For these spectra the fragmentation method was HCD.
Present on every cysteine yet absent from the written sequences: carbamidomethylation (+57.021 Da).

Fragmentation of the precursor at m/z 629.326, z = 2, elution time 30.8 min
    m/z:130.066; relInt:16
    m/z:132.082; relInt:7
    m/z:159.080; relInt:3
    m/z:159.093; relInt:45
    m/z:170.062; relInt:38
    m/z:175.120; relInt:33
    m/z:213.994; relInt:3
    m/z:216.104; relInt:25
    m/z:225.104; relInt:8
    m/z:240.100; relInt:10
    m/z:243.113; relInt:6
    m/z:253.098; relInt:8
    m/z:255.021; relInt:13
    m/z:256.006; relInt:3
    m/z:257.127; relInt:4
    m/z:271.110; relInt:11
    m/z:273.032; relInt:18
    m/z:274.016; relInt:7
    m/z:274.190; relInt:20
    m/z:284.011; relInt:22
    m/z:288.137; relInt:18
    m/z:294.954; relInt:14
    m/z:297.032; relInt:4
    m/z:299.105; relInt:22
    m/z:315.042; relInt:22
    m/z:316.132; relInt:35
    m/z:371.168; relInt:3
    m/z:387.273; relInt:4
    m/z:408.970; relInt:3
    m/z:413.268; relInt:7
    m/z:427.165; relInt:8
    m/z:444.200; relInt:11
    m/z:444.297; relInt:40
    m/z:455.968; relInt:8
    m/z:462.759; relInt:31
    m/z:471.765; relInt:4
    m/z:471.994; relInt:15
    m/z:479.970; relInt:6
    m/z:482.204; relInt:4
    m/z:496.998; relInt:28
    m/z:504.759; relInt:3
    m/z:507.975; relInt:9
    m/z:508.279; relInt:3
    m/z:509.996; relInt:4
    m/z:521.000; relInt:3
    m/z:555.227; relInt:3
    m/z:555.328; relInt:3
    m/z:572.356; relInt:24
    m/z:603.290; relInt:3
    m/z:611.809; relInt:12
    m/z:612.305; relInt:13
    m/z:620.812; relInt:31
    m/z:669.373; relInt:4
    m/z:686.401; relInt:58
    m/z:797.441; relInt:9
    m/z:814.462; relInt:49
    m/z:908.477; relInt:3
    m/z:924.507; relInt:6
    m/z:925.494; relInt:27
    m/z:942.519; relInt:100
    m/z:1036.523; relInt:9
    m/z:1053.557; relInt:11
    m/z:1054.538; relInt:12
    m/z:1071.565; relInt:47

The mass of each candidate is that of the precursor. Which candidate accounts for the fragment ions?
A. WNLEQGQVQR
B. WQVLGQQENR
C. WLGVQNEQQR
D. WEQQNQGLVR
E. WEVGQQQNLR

D, which is WEQQNQGLVR. The number of matched b and y ions is 2 for A, 2 for B, 2 for C, 11 for D and 5 for E.

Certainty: high
Annotated peaks: {"159.093": "immonium W", "175.120": "y1", "243.113": "QN internal", "257.127": "QQ internal", "274.190": "y2", "288.137": "a2", "316.132": "b2", "371.168": "QQN internal", "387.273": "y3", "427.165": "b3-NH3", "444.297": "y4", "471.765": "y8^2", "555.227": "b4-NH3", "555.328": "y5-NH3", "572.356": "y5", "620.812": "p-NH3^2", "669.373": "y6-NH3", "686.401": "y6", "797.441": "y7-NH3", "814.462": "y7", "925.494": "y8-NH3", "942.519": "y8", "1053.557": "y9-H2O", "1054.538": "y9-NH3", "1071.565": "y9"}